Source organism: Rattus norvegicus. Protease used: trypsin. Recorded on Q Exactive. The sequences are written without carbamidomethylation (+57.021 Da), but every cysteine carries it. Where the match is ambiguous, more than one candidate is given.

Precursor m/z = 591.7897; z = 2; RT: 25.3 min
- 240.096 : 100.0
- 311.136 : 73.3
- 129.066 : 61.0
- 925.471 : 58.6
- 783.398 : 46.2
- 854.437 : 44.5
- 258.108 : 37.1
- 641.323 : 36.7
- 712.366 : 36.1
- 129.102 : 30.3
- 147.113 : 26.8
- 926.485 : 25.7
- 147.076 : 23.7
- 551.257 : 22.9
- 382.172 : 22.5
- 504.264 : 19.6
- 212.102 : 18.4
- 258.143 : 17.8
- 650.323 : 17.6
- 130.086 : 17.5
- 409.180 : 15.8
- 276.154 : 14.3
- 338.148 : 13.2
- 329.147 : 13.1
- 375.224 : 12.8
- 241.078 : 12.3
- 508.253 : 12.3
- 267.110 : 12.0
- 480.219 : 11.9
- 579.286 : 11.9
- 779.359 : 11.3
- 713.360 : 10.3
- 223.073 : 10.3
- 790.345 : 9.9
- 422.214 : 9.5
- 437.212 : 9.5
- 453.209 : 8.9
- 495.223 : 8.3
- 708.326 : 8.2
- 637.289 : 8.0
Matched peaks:
m/z 147.113: y1
m/z 276.154: y2
m/z 375.224: y3
m/z 504.264: y4
m/z 641.323: y5
m/z 712.366: y6
m/z 783.398: y7
m/z 854.437: y8
m/z 925.471: y9
m/z 258.108: b2
m/z 329.147: b3
m/z 129.102: y1-H2O
m/z 130.086: y1-NH3
m/z 258.143: y2-H2O
m/z 240.096: b2-H2O
m/z 241.078: b2-NH3
m/z 311.136: b3-H2O
m/z 382.172: b4-H2O
m/z 453.209: b5-H2O
m/z 790.345: b8-H2O
m/z 267.110: int HE
m/z 338.148: int AHE
m/z 409.180: int AAHE
m/z 437.212: int AHEV
Possible sequences:
* EQAAAAHEVEK (0.99)
Formula: C49H79N15O19
Precursor mass error: -2.4 ppm
Measured neutral mass: 1181.565 Da
Stretches of unproven order: E1-Q2